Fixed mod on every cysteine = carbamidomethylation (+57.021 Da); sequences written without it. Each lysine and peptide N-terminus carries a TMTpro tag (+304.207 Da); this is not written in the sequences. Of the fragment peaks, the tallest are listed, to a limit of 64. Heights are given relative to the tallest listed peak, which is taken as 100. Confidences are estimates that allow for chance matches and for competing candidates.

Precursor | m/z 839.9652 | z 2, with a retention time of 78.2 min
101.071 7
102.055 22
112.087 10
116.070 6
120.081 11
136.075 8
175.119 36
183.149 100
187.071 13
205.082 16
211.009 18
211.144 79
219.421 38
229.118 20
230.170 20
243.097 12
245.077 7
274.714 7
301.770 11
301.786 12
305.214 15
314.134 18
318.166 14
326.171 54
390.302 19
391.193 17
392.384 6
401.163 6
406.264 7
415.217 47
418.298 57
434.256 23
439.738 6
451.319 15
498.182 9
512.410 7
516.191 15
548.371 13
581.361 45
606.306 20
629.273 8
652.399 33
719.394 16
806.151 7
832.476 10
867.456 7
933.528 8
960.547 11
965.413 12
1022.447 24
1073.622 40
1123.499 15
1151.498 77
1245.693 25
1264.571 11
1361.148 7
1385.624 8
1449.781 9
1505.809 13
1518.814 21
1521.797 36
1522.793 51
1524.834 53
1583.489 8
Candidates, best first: {"EGDILTLLESER": 0.99}
Elemental formula: C66[13C]7H124N16[15N]2O26 | Calculated monoisotopic mass: 1677.9110 Da | Share of listed intensity explained: 22% | Measured neutral mass: 1677.916 Da | Order not shown by the fragments: G2-D3, L7-E9, S10-E11
Matched peaks: 102.055 (imm(E)); 112.087 (imm(R-NH3)); 175.119 (y1); 305.214 (tag ion); 391.193 (y3); 406.264 (a1); 415.217 (y7-H2O 2+); 434.256 (b1); 606.306 (b3); 719.394 (b4); 832.476 (b5); 933.528 (b6); 960.547 (y8); 1073.622 (y9); 1245.693 (y11)

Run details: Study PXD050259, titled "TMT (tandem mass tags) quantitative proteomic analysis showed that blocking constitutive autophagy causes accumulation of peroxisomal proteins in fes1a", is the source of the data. The origin of the sample is Arabidopsis thaliana. Recorded for this sample: material: seedlings; medium: MS solid medium. The proteins had been digested by trypsin. Peptides were fragmented with HCD and the spectra were recorded on Q Exactive HF.